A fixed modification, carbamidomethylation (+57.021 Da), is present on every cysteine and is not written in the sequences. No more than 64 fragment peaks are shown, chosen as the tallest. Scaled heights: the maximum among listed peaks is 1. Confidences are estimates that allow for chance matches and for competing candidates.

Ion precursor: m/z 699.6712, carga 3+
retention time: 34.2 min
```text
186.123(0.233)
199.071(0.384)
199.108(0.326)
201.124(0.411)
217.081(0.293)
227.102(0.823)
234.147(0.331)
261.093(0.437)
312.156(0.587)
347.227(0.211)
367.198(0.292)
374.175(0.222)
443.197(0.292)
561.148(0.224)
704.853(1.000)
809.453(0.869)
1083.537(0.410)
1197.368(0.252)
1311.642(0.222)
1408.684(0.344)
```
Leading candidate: ESIMEVPEVNCPHIDISK [90%]
Mods: only the fixed ones
Formula: C89H145N23O31S2
Calculated mass: 2095.9918 Da
Precursor mass error: -0.0 ppm
Share of listed intensity explained: 88%
Neutral mass: 2095.992 Da
Order not shown by the fragments: E1-S2, I3-V6, E8-V9, N10-C11, P12-D15, S17-K18
Assignments: 704.85 -> y12++, 809.45 -> y7, 227.10 -> internal PE, 312.16 -> b3-H2O, 261.09 -> internal ME, 201.12 -> internal SI, 1083.54 -> y9, 199.07 -> b2-H2O, 1408.68 -> y12, 234.15 -> y2, 199.11 -> internal PE-CO, 217.08 -> b2, 443.20 -> b4-H2O, 374.18 -> internal IME, 1311.64 -> y11, 347.23 -> y3

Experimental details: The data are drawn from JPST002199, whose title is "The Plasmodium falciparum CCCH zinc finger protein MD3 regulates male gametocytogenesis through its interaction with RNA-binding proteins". Experimental condition: organism: Plasmodium falciparum. The peptides come from proteins digested with trypsin. Acquired with HCD fragmentation.